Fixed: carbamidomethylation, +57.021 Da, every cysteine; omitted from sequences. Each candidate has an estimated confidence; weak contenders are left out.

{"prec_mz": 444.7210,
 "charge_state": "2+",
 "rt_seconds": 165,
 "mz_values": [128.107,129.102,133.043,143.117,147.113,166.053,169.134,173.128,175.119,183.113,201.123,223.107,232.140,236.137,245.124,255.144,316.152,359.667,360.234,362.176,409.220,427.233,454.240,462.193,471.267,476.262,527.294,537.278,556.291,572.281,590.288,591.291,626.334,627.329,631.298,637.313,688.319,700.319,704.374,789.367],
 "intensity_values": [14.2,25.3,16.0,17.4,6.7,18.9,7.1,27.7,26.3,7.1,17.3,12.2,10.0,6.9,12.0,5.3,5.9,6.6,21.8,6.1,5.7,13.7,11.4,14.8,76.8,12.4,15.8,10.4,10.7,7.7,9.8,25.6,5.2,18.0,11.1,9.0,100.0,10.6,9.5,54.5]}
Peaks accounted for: 688.319: y6; 471.267: y4; 789.367: y7; 173.128: a2; 175.119: y1; 201.123: b2; 133.043: Imm-C(cam); 454.240: y4-NH3; 631.298: y5; 183.113: b2-H2O; 236.137: y4++; 316.152: y5++
Best hit: VTGCPAQR - confident, 98%
Monoisotopic mass: 887.4283 Da
Error: -1.0 ppm
Bonds covered: 5 of 7
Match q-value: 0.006
Neutral mass: 887.427 Da

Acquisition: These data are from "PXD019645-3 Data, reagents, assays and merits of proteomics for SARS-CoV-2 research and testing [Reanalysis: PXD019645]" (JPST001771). Sample details: material: cells. Peptides were produced with trypsin as the protease. Instrument: Orbitrap Fusion Lumos.